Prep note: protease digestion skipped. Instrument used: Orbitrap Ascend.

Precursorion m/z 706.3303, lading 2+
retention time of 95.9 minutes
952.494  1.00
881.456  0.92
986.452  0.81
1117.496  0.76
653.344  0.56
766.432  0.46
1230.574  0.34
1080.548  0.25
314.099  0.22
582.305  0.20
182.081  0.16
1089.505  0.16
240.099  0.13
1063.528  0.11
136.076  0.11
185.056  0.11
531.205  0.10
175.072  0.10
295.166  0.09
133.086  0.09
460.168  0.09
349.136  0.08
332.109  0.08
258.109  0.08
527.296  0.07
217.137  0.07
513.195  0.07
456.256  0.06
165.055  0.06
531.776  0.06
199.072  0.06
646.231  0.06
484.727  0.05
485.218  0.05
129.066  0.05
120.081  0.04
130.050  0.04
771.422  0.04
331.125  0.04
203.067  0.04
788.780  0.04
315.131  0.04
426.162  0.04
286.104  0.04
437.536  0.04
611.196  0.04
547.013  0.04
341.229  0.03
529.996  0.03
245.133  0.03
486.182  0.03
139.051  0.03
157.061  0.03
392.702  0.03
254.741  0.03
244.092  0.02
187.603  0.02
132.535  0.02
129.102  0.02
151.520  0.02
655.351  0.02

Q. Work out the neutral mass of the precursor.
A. The value is 1410.646 Da, the product of (m/z − 1.00728) and 2.

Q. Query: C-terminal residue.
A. That is tyrosine (Y).

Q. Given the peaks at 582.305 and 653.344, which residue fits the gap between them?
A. The gap equals 71.039 and corresponds to alanine (A), which has a residue mass of 71.037.

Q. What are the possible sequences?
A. DSEQADIARMLY, probability 99%

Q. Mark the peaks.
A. 136.076 (imm(Y)), 175.072 (a2+), 182.081 (y1+), 185.056 (b2-H2O+), 203.067 (b2+), 217.137 (int(ML-CO)), 240.099 (int(EQ-H2O)), 245.133 (int(ML)), 258.109 (int(EQ)), 295.166 (y2+), 314.099 (b3-H2O+), 315.131 (int(QAD)), 332.109 (b3+), 341.229 (int(IAR)), 456.256 (int(DIAR)), 460.168 (b4+), 484.727 (b9-H2O++), 485.218 (b9-NH3++), 513.195 (b5-H2O+), 531.205 (b5+), 531.776 (y9-H2O++), 582.305 (y4+), 646.231 (b6+), 653.344 (y5+), 766.432 (y6+), 881.456 (y7+), 952.494 (y8+), 986.452 (b9+), 1063.528 (y9-NH3+), 1080.548 (y9+), 1089.505 (a10+), 1117.496 (b10+), 1230.574 (b11+)